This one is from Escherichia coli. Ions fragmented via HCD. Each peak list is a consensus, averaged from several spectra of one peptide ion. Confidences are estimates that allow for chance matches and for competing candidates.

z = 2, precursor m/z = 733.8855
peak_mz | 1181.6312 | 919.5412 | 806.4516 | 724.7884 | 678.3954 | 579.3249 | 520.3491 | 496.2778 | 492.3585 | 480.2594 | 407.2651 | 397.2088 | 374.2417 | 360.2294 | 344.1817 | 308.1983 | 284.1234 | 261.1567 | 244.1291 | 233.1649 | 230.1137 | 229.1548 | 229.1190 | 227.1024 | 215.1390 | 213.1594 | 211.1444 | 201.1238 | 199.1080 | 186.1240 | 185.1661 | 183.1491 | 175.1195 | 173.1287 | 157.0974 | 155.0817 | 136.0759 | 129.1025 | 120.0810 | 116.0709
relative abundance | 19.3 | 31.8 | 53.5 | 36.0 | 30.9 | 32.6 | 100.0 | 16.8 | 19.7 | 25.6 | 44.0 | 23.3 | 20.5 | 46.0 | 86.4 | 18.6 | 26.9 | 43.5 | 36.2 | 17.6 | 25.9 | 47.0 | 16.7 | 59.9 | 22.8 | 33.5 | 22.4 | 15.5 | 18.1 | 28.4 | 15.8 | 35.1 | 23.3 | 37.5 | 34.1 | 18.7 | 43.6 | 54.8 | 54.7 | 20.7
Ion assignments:
175.1195  y1
480.2594  y4
579.3249  y5
678.3954  y6
806.4516  y7
919.5412  y8
1181.6312  y10
157.0974  b2
129.1025  a2
120.0810  Imm-F
136.0759  Imm-Y
First choice: GVEDFLQVVAAYR
Confidence: firm, 99%
Modifications: none | Formula: C67H103N17O20 | Explained intensity: 30% | Protein match: UPF0231 protein YacL (yacL, P0A8E5) | Position in protein: 102-114